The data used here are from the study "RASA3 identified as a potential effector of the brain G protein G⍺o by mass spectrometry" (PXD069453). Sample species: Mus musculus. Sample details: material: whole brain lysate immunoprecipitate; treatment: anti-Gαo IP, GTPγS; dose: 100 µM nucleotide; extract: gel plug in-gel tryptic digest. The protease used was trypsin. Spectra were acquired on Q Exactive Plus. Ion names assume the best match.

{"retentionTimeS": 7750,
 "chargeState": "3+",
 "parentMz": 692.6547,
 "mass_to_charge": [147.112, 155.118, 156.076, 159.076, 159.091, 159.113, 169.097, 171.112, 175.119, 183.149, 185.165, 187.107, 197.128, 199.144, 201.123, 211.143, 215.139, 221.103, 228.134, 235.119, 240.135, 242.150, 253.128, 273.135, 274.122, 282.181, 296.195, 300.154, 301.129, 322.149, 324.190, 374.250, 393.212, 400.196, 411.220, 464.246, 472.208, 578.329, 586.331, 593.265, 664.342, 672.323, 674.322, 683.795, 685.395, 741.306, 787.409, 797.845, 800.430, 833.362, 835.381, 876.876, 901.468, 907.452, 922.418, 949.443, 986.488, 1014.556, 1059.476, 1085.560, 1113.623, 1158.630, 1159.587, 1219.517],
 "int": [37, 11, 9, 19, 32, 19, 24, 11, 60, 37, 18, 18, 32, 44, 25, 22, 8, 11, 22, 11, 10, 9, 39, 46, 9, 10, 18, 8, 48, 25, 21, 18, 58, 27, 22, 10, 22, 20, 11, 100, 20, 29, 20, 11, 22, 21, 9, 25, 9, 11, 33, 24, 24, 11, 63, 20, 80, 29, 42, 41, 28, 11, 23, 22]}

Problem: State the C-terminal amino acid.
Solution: Arginine (R)

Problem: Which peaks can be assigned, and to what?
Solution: 175.119 is y1 +R, 472.208 is y3 +C[Carbamidomethyl]H, 672.323 is y5 +SI, 835.381 is y6 +Y, 922.418 is y7 +S, 1059.476 is y8 +H, 1219.517 is y9 +C[Carbamidomethyl], 683.795 is y10^2 +F, 741.306 is y11^2 +D, 797.845 is y12^2 +L, 833.362 is y13^2 +A, 876.876 is y14^2 +S, 324.190 is b3 +[Gln->pyro-Glu]-QIV, 411.220 is b4 +S, 393.212 is b4-H2O, 464.246 is b5-H2O, 197.128 is a2, 296.195 is a3, 300.154 is internal-ALD

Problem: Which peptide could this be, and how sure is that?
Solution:
* [Gln->pyro-Glu]-QIVSALDFC[Carbamidomethyl]HSYSIC[Carbamidomethyl]HR	0.99

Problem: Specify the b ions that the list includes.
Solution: b3 and b4.

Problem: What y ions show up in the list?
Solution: y1, y3, y5, y6, y7, y8, y9, y10, y11, y12, y13 and y14.

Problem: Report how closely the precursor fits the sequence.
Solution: The calculated m/z is 692.6524, so the error is +3.3 ppm.